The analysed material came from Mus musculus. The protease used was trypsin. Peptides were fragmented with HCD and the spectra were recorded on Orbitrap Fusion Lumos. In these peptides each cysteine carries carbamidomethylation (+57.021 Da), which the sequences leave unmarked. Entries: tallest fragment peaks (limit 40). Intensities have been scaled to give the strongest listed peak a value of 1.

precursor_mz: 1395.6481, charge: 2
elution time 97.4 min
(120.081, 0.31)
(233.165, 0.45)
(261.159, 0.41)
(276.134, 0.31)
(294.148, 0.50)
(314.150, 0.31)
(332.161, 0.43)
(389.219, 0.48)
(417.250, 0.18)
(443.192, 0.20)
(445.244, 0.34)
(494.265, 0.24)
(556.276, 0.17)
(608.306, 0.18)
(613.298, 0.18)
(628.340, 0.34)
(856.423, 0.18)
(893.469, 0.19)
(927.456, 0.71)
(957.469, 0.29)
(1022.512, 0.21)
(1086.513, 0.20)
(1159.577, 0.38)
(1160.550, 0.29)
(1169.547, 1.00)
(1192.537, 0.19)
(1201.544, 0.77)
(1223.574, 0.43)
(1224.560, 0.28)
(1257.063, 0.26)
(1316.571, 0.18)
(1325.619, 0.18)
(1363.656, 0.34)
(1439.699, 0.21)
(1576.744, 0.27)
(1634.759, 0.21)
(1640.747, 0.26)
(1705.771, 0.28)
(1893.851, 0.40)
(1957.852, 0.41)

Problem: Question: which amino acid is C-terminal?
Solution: Lysine (K).

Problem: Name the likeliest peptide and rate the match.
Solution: LFQPSFLGMESCGIHETTFNSIM[+15.9949]K [firm]

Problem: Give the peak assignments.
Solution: 120.081 [imm(F)] | 233.165 [a2] | 261.159 [b2] | 276.134 [int(FQ)] | 294.148 [y2] | 314.150 [int(PSF-H2O)] | 332.161 [int(PSF)] | 389.219 [b3] | 445.244 [int(PSFL)] | 494.265 [y4] | 556.276 [b5-NH3] | 608.306 [y5] | 856.423 [y7] | 893.469 [y8-CH4SO] | 957.469 [y8] | 1022.512 [y9-CH4SO] | 1086.513 [y9] | 1159.577 [y10-CH4SO] | 1169.547 [y21-CH4SO++] | 1192.537 [b21++] | 1201.544 [y21++] | 1223.574 [y10] | 1257.063 [y22-NH3++] | 1363.656 [p-CH4SO++] | 1576.744 [y14-CH4SO] | 1640.747 [y14] | 1893.851 [y17-CH4SO] | 1957.852 [y17]

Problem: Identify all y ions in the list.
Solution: y2, y4, y5, y7, y8, y9, y10, y14, y17 and y21.

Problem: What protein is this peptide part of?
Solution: Actin, cytoplasmic 2 (Actg1, P63260), residues 261 to 284; number of other genes with the same peptide: 1.

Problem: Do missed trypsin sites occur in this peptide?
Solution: None.